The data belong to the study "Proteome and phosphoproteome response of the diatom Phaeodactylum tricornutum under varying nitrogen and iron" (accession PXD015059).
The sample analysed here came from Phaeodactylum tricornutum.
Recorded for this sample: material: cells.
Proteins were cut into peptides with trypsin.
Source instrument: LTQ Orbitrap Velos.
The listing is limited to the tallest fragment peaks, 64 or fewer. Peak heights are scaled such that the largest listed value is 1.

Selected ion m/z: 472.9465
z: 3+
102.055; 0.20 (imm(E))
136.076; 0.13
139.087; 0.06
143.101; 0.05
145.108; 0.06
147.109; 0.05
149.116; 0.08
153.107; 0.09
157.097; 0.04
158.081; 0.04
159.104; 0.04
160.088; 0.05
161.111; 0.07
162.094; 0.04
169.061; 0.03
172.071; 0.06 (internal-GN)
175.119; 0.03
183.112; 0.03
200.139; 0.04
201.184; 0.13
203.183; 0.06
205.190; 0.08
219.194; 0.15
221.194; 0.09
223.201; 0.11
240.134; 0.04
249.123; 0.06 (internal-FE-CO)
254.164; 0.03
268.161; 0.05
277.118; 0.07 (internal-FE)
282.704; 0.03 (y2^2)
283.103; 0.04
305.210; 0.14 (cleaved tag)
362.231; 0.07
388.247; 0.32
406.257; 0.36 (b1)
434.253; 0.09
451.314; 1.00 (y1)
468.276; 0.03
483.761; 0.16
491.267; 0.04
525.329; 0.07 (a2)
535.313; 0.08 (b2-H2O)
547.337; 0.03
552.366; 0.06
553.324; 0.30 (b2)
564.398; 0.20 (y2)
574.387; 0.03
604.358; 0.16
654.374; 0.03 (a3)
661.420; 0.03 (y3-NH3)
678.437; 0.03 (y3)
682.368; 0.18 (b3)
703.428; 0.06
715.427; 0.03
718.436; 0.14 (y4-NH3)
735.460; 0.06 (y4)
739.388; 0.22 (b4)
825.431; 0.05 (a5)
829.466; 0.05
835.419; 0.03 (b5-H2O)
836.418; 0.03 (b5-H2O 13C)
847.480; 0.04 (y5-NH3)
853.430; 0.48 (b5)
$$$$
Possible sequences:
1. [iTRAQ8plex]-TFEGNLK[iTRAQ8plex] (near certain, 99%)
Elemental formula: C50[13C]14H105N15[15N]2O18 | Precursor error: -4.0 ppm | Bond coverage: 6 of 6 | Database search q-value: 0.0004 | Protein's organism: Phaeodactylum tricornutum | Measured neutral mass: 1415.818 Da